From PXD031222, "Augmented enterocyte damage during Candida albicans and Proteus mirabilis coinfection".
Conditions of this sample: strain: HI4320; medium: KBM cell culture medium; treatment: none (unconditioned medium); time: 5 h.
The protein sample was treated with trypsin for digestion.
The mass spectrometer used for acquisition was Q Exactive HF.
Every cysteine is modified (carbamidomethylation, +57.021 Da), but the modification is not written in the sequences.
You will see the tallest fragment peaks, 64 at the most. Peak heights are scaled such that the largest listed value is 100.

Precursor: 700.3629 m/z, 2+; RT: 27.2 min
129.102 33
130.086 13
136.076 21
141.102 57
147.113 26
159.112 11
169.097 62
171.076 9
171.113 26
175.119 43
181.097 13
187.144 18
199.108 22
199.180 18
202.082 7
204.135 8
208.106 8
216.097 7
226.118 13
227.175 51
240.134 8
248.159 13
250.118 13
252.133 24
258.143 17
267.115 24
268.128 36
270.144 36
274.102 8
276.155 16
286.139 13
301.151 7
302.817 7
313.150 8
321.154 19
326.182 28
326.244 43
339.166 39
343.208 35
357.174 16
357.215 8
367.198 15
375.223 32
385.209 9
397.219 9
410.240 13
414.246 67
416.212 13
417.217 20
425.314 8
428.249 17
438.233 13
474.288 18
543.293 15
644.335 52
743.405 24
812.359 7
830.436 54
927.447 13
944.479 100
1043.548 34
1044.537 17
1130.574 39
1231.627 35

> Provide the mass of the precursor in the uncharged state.
Using (m/z − 1.00728) × 2, the mass is 1398.711 Da.

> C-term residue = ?
Arginine, written R.

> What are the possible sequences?
#1 APTSVNSVTEAPAR	99%

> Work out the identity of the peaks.
175.119 y1 | 343.208 y3 | 414.246 y4 | 543.293 y5 | 644.335 y6 | 743.405 y7 | 830.436 y8 | 944.479 y9 | 1043.548 y10 | 1130.574 y11 | 1231.627 y12 | 169.097 b2 | 270.144 b3 | 357.174 b4 | 326.182 y3-NH3 | 397.219 y4-NH3 | 927.447 y9-NH3 | 252.133 b3-H2O | 339.166 b4-H2O | 438.233 b5-H2O | 141.102 a2 | 171.113 PT-CO internal | 181.097 PT-H2O internal | 199.108 PT internal | 202.082 NS internal | 240.134 APA internal | 268.128 PTS-H2O internal | 286.139 PTS internal | 301.151 SVN internal | 385.209 PTSV internal